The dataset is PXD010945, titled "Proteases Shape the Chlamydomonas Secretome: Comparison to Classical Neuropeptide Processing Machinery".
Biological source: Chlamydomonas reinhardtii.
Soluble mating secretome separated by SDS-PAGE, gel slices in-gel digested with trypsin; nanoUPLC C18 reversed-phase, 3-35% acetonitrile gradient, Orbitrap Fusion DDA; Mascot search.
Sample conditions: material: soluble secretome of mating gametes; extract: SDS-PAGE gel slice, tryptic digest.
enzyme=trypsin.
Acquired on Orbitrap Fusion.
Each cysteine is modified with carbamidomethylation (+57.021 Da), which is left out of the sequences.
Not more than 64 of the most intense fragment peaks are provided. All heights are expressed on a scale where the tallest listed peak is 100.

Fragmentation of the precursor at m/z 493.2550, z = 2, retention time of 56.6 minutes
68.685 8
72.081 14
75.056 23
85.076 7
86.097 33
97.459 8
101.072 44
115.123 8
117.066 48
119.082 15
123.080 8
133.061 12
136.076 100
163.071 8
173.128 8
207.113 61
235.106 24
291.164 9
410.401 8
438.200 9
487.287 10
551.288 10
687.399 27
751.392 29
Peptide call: YASLLM[Oxidation]SGK (confidence 99%)
Modifications: oxidation on M6
Error: +0.4 ppm
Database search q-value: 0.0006
Species: Chlamydomonas reinhardtii
Precursor neutral mass: 984.495 Da
Order taken from the database: Y1-A2, S3-L4, S7-K9
Annotated peaks:
68.685 8 n/a
72.081 14 n/a
75.056 23 n/a
85.076 7 n/a
86.097 33 immonium L/I
97.459 8 n/a
101.072 44 n/a
115.123 8 n/a
117.066 48 n/a
119.082 15 n/a
123.080 8 n/a
133.061 12 n/a
136.076 100 immonium Y
163.071 8 n/a
173.128 8 n/a
207.113 61 a2
235.106 24 b2
291.164 9 y3
410.401 8 n/a
438.200 9 y4
487.287 10 y5-CH4SO
551.288 10 y5
687.399 27 y7-CH4SO
751.392 29 y7